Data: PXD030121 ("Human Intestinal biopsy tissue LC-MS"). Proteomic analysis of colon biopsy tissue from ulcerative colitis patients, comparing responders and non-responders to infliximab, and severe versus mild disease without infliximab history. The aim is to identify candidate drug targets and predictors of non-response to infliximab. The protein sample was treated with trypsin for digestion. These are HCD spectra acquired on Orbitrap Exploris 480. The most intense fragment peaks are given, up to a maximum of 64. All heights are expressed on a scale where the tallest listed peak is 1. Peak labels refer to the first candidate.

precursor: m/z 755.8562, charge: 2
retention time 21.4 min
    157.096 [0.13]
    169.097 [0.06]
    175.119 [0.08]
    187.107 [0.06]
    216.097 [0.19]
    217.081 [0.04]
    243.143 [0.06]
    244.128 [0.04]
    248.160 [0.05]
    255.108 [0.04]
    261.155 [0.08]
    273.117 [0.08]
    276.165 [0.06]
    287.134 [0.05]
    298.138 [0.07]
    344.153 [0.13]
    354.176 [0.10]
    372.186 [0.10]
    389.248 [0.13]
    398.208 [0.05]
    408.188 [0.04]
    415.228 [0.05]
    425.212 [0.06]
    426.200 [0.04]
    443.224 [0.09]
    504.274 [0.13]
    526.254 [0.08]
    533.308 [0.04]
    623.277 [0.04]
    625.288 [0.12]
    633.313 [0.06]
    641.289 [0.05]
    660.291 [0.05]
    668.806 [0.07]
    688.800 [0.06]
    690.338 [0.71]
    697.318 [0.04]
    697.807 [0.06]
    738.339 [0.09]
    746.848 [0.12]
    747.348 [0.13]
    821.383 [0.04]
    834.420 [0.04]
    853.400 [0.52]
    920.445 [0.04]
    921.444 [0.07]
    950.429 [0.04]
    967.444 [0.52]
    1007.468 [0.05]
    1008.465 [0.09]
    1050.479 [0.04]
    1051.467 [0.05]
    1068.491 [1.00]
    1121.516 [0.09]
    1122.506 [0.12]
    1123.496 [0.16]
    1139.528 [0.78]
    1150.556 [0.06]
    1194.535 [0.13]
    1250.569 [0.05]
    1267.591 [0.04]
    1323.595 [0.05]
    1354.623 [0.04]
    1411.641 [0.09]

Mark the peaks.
{"b2": 157.096, "y1": 175.119, "internal SQ": 216.097, "b3": 244.128, "internal GSQ-18": 255.108, "internal GSQ": 273.117, "y2": 276.165, "internal SQA": 287.134, "internal GSQA": 344.153, "b4-18": 354.176, "b4": 372.186, "y3": 389.248, "a5": 415.228, "b5-18": 425.212, "b5-17": 426.200, "b5": 443.224, "y4": 504.274, "b6-18": 526.254, "y11-18(2+)": 625.288, "y5": 633.313, "b7-17": 641.289, "y12-18(2+)": 668.806, "y6": 690.338, "y13-18(2+)": 697.318, "y13-17(2+)": 697.807, "prec-18(2+)": 746.848, "prec-17(2+)": 747.348, "b8": 821.383, "y7": 853.400, "y8": 967.444, "y9-18": 1050.479, "y9-17": 1051.467, "y9": 1068.491, "y10-18": 1121.516, "y10-17": 1122.506, "y10": 1139.528, "y11-17": 1250.569, "y11": 1267.591, "y12": 1354.623, "y13": 1411.641}

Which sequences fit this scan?
VGSQATNYGEDLTR
Estimated confidence: secure, 99%

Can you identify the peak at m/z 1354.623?
What appears at m/z 1354.623 is y12, namely the last 12 residues (SQATNYGEDLTR), charge 1+.

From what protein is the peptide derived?
Reticulocalbin-3 (RCN3, Q96D15), residues 310 to 323.

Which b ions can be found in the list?
b2, b3, b4, b5 and b8.

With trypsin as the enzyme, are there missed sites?
No.